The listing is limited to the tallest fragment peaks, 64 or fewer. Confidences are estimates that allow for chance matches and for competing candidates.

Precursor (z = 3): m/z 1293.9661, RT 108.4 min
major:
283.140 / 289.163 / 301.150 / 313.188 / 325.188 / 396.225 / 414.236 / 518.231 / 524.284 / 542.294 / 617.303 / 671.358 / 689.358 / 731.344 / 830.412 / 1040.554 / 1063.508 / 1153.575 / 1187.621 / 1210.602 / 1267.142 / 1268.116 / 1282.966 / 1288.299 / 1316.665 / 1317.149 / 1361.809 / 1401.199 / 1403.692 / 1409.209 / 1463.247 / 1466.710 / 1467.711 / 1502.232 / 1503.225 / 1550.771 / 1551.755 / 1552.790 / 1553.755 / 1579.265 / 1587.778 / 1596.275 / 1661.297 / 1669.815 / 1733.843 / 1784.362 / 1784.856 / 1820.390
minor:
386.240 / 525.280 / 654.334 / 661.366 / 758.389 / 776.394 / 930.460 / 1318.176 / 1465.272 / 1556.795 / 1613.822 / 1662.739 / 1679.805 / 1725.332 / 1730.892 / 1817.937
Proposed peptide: AGIATQFSTAN[Deamidated]GQVNLRGPGTSAEFSEFPLVNVNDNR - almost certain
Mods: deamidation on N11 | Molecular formula: C167H259N49O58 | Error: -1.5 ppm | Matched intensity: 71% | Cleavages seen: 22 of 36 | Source protein: Zinc finger protein 148 (ZNF148, Q9UQR1) | Position in protein: 742-778 | Neutral mass: 3878.876 Da | Residues whose order the peaks leave open: A1-A4, G12-V14, N15-L16, G18-A23, P29-L30, N34-D35, N36-R37
Assigned peaks: 283.140 is int(ATQ-H2O); 289.163 is y2; 301.150 is int(ATQ); 313.188 is b4; 386.240 is a5; 396.225 is b5-H2O; 414.236 is b5; 518.231 is y4; 524.284 is b6-H2O; 542.294 is b6; 617.303 is y5; 661.366 is a7; 671.358 is b7-H2O; 689.358 is b7; 731.344 is y6; 758.389 is b8-H2O; 776.394 is b8; 830.412 is y7; 930.460 is b10-H2O; 1040.554 is y9; 1063.508 is b11; 1153.575 is y21 2+; 1187.621 is y10; 1267.142 is y23 2+; 1288.299 is parent-NH3 3+; 1316.665 is y11; 1403.692 is y12; 1409.209 is y26 2+; 1466.710 is y27 2+; 1502.232 is y28 2+; 1550.771 is y13; 1587.778 is y30-NH3 2+; 1596.275 is y30 2+; 1661.297 is y31-NH3 2+; 1669.815 is y31 2+; 1679.805 is y14; 1725.332 is y32-NH3 2+; 1730.892 is b17; 1733.843 is y32 2+; 1784.362 is y33 2+; 1784.856 is y33 2+ iso1

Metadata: organism=Homo sapiens. Experimental condition: treatment: SP1 motif DNA; method: label-free; reduction/alkylation: TCEP and MMTS. Enzyme: trypsin. Method used for fragmentation: HCD.